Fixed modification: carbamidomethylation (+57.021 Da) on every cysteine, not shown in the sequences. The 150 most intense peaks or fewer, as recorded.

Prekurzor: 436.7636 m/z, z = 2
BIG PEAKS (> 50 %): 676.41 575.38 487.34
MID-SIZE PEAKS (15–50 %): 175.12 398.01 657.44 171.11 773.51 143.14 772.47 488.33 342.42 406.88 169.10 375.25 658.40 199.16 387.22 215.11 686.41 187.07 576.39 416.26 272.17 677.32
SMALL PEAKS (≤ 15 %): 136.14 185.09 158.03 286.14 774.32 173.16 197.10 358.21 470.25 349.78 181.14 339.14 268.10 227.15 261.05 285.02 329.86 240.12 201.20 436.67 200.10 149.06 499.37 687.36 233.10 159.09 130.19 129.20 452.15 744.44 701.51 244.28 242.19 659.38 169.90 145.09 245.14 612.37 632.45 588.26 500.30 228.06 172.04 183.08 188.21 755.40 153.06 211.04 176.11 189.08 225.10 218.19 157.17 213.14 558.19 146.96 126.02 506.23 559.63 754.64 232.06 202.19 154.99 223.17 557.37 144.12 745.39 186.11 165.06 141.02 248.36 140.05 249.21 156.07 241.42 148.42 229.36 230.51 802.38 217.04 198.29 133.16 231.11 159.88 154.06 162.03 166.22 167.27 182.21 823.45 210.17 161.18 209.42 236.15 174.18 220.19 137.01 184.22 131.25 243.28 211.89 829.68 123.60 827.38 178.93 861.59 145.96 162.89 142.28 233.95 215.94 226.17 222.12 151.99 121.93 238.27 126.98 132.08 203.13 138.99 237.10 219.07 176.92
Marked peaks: y1-H2O (157.17), a2 (169.10), y1 (175.12), b2 (197.10), y3-NH3 (358.21), y3 (375.25), y7²⁺ (387.22), y4 (488.33), y5-H2O (557.37), y5 (575.38), y5 iso1 (576.39), y6 (676.41), y6 iso1 (677.32), y7 (773.51), y7 iso1 (774.32)
Putative peptide: VPTSILSR
Match confidence: near certain, 99%
Could also be: -
Formula: C38H69N11O12 | Precursor mass error: -0.1 ppm | Bond coverage: 6 of 7 | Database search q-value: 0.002 | Stretches of unproven order: L6-S7

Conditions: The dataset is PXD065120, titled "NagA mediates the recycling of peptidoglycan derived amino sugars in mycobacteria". The specimen is from Mycolicibacterium smegmatis. Sample details: material: whole cells; medium: Middlebrook 7H9; time: mid-exponential phase (OD600 0.8); genotype: nagA deletion mutant. Digestion: trypsin. The mass spectrometer used for acquisition was Orbitrap Fusion. Fragment masses are of low resolution, good to about 0.5 m/z.